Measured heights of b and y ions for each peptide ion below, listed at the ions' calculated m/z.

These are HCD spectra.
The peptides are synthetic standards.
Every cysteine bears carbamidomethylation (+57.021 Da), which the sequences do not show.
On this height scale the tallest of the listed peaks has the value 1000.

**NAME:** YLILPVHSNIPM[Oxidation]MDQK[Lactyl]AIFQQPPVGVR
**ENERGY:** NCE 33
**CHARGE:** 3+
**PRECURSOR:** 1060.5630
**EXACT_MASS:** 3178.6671
#Ion m/z, norm. int., assignment
175.119, 261, y1
277.155, 334, b2
312.695, 44, y6(2+)
331.209, 92, y3
390.239, 216, b3
503.323, 68, b4
527.330, 127, y5
624.383, 1000, y6
752.441, 199, y7
880.500, 303, y8
1027.568, 639, y9
1037.578, 104, b9
1140.652, 300, y10
1150.662, 413, b10
1211.690, 401, y11
1411.806, 97, y12
1640.818, 76, b14
1768.876, 63, b15

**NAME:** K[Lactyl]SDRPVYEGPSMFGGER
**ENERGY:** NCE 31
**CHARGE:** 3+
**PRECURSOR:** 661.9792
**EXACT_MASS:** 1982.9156
#Ion m/z, norm. int., assignment
175.119, 1000, y1
280.145, 41, b4(2+)
288.155, 77, b2
328.672, 40, b5(2+)
361.183, 32, y3
378.206, 320, b6(2+)
418.204, 519, y4
440.703, 470, y8(2+)
459.738, 89, b7(2+)
469.213, 164, y9(2+)
524.259, 185, b8(2+)
533.735, 41, y10(2+)
552.770, 129, b9(2+)
565.273, 708, y5
644.812, 26, b11(2+)
656.336, 14, b5
696.313, 267, y6
755.405, 417, b6
783.345, 402, y7
791.378, 119, y14(2+)
840.888, 116, b15(2+)
848.891, 49, y15(2+)
880.398, 353, y8
892.407, 187, y16(2+)
905.409, 14, b16(2+)
918.468, 256, b7
937.420, 257, y9
1047.510, 666, b8
1066.462, 85, y10
1104.532, 319, b9
1419.657, 21, b12
1425.647, 12, y13

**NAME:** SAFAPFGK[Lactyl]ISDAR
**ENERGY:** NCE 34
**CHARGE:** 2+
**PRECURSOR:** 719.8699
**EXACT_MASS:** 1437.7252
#Ion m/z, norm. int., assignment
159.076, 77, b2
175.119, 135, y1
246.156, 322, y2
306.145, 344, b3
377.182, 45, b4
448.215, 55, y4
531.783, 163, y9(2+)
561.299, 109, y5
567.301, 42, y10(2+)
761.415, 42, y6
818.437, 277, y7
965.505, 174, y8
1062.558, 1000, y9
1133.595, 107, y10

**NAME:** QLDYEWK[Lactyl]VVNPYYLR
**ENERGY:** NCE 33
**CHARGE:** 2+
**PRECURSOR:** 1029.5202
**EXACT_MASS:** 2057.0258
#Ion m/z, norm. int., assignment
175.119, 733, y1
242.150, 365, b2
288.203, 316, y2
357.177, 292, b3
451.266, 97, y3
614.330, 82, y4
711.382, 836, y5
825.425, 718, y6
924.494, 753, y7
1023.562, 1000, y8
1035.478, 90, b7
1223.678, 733, y9
1409.758, 808, y10
1538.800, 427, y11
1816.891, 162, y13

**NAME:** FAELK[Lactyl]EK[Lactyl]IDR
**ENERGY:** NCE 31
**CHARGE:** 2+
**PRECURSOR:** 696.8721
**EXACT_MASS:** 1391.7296
#Ion m/z, norm. int., assignment
175.119, 640, y1
219.113, 927, b2
290.146, 330, y2
348.155, 627, b3
403.230, 275, y3
461.239, 142, b4
466.756, 103, y6(2+)
495.761, 5, b7(2+)
523.298, 84, y7(2+)
587.819, 19, y8(2+)
603.346, 401, y4
661.356, 38, b5
732.389, 820, y5
790.398, 37, b6
932.505, 1000, y6
990.514, 26, b7
1045.589, 537, y7
1103.598, 12, b8
1174.631, 462, y8
1218.625, 3, b9
1245.668, 123, y9

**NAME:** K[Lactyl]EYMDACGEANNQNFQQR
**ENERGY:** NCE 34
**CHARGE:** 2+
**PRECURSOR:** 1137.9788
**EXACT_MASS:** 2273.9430
#Ion m/z, norm. int., assignment
175.119, 416, y1
303.178, 251, y2
330.166, 1000, b2
431.236, 285, y3
493.229, 972, b3
578.305, 308, y4
692.347, 364, y5
739.297, 130, b5
820.406, 236, y6
934.449, 394, y7
1048.492, 477, y8
1119.529, 649, y9
1305.593, 618, y11

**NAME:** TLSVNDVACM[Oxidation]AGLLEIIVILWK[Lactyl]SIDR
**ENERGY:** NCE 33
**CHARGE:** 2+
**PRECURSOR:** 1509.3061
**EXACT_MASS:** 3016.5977
#Ion m/z, norm. int., assignment
175.119, 430, y1
302.171, 1000, b3
876.457, 330, y6
1314.778, 623, y10

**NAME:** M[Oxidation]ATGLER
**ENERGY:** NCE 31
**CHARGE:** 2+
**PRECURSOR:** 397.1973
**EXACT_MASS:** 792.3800
#Ion m/z, norm. int., assignment
175.119, 618, y1
219.080, 587, b2
304.162, 294, y2
320.127, 70, b3
377.149, 5, b4
417.246, 122, y3
474.267, 667, y4
575.315, 1000, y5
646.352, 421, y6

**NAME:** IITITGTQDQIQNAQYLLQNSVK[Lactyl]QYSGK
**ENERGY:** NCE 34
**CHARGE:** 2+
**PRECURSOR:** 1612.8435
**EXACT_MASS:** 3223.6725
#Ion m/z, norm. int., assignment
204.134, 350, y2
227.175, 500, b2
291.166, 785, y3
328.223, 608, b3
454.230, 808, y4
582.288, 626, y5
782.404, 1000, y6
881.473, 285, y7
968.505, 525, y8
1082.548, 916, y9
1210.606, 452, y10
1323.690, 676, y11
1436.774, 520, y12
1599.838, 303, y13

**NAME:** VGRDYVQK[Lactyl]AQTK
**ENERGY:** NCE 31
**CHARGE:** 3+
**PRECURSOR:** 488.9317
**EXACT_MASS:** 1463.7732
#Ion m/z, norm. int., assignment
147.113, 737, y1
157.103, 91, b3(2+)
214.616, 69, b4(2+)
224.132, 33, y4(2+)
248.160, 340, y2
296.148, 112, b5(2+)
313.198, 19, b3
324.190, 72, y5(2+)
345.682, 42, b6(2+)
376.219, 229, y3
409.711, 50, b7(2+)
428.225, 207, b4
437.753, 8, y7(2+)
447.256, 770, y4
509.769, 79, b8(2+)
519.285, 31, y8(2+)
545.288, 58, b9(2+)
591.289, 1000, b5
647.372, 873, y5
654.849, 45, y10(2+)
659.841, 6, b11(2+)
683.360, 221, y11(2+)
690.357, 620, b6
775.431, 426, y6
818.416, 242, b7
1018.532, 44, b8
1089.569, 7, b9
1152.589, 9, y9

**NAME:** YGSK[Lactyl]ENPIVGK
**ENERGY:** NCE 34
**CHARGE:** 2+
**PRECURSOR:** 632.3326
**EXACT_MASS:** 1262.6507
#Ion m/z, norm. int., assignment
147.113, 241, y1
204.134, 1000, y2
221.092, 231, b2
303.203, 593, y3
319.145, 51, b5(2+)
416.287, 47, y4
513.340, 382, y5
522.290, 38, y9(2+)
627.382, 232, y6
637.283, 54, b5
751.326, 199, b6
756.425, 354, y7
956.541, 136, y8
961.463, 50, b8
1043.573, 91, y9
1100.595, 300, y10

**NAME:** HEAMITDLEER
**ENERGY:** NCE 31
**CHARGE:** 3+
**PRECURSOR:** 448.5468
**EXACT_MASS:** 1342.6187
#Ion m/z, norm. int., assignment
175.119, 957, y1
267.109, 467, b2
273.648, 55, y4(2+)
304.162, 609, y2
331.161, 34, y5(2+)
338.146, 733, b3
342.163, 49, b6(2+)
381.685, 39, y6(2+)
433.204, 600, y3
469.186, 1000, b4
520.740, 18, b9(2+)
546.288, 641, y4
582.270, 503, b5
661.315, 669, y5
683.318, 132, b6
762.363, 435, y6
798.345, 291, b7
875.447, 56, y7